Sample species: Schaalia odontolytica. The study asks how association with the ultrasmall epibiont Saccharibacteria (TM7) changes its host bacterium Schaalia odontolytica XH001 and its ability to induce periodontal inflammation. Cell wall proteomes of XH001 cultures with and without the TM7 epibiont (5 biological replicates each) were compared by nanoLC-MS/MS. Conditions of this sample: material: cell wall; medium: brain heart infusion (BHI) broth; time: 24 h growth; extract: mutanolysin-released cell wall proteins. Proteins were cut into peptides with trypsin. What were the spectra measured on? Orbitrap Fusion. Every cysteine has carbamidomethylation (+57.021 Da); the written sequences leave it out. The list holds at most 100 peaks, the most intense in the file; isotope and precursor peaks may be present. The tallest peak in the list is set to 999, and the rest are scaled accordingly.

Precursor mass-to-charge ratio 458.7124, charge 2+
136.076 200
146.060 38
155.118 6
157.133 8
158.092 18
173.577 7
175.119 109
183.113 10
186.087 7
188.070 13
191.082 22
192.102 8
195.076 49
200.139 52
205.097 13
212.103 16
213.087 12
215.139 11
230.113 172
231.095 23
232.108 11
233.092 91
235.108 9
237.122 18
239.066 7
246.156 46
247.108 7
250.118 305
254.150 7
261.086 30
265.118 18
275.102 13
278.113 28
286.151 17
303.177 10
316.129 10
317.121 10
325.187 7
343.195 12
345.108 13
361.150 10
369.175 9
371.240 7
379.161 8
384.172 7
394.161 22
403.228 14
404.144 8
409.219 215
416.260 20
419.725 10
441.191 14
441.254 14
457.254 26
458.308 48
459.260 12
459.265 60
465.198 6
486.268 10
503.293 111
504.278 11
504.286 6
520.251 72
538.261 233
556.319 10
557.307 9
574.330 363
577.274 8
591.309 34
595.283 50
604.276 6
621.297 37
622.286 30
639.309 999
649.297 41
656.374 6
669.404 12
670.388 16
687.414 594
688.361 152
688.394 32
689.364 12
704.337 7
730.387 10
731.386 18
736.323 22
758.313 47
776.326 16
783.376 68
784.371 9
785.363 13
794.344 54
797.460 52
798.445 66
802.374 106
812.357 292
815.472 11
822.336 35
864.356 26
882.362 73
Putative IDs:
1) NYTEYAR, 99%
Mods: none; Elemental formula: C40H57N11O14; Monoisotopic mass: 915.4086 Da; Mass error: +1.7 ppm; Matched intensity: 44%; Cleavages seen: 6 of 6; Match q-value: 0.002; Observed mass: 915.410 Da; Peptide ends: one end was not made by the enzyme; Order not fixed by the main ion series: none
Identified fragments: 136.076 is immonium Y, 158.092 is y1-NH3, 175.119 is y1, 235.108 is int(YA), 237.122 is int(YT-CO), 246.156 is y2, 247.108 is int(YT-H2O), 250.118 is a2, 261.086 is b2-NH3, 265.118 is int(YT), 278.113 is b2, 361.150 is b3-H2O, 379.161 is b3, 394.161 is int(YTE), 409.219 is y3, 465.198 is int(TEYA), 520.251 is y4-H2O, 538.261 is y4, 621.297 is y5-H2O, 622.286 is y5-NH3, 639.309 is y5, 802.374 is y6